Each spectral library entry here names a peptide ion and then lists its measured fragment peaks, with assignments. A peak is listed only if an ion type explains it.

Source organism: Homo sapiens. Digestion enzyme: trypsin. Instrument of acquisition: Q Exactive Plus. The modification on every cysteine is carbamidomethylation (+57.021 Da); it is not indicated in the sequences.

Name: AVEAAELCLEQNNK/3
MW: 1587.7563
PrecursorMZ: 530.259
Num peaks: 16
129.102 579 y(1)-H2O
133.043 419 imm(C(cam))
143.118 999 a(2)
171.113 363 b(2)
261.155 110 y(2)
300.154 104 b(3)
314.170 77 AEL internal
371.191 136 b(4)
375.198 315 y(3)
486.231 374 y(4)-NH3
503.254 146 y(4)
571.272 271 b(6)
614.283 162 y(5)-H2O
632.297 682 y(5)
745.379 476 y(6)
905.412 225 y(7)
Reliability: 0.99

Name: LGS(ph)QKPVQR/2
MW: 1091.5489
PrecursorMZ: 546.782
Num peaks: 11
171.113 24 b(2)
175.119 203 y(1)
240.134 206 b(3)-H3PO4
257.161 30 QK internal
303.176 29 y(2)
412.740 147 y(7)-H3PO4^2+
441.249 198 y(8)-H3PO4^2+
497.792 824 p-H3PO4^2+
499.297 999 y(4)
627.395 125 y(5)
755.449 201 y(6)
Reliability: 0.99

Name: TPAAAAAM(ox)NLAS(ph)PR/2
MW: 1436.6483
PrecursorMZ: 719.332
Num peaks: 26
141.102 52 PA-CO internal
169.097 254 PA internal
171.113 311 a(2)
175.119 202 y(1)
199.108 497 b(2)
240.134 384 PAA internal
252.134 222 b(3)-H2O
270.145 564 b(3)
272.171 999 y(2)
311.171 269 PAAA internal
313.185 47 a(4)
323.171 223 b(4)-H2O
341.183 432 b(4)
382.208 149 PAAAA internal
394.207 186 b(5)-H2O
412.225 334 b(5)
453.247 45 PAAAAA internal
455.259 51 a(6)
465.246 263 b(6)-H2O
483.257 77 b(6)
525.312 54 y(5)-H3PO4
639.356 172 y(6)-H3PO4
857.430 424 y(8)-H3PO4
928.457 486 b(10)
999.499 412 b(11)
1070.541 340 y(11)-H3PO4
Reliability: 0.99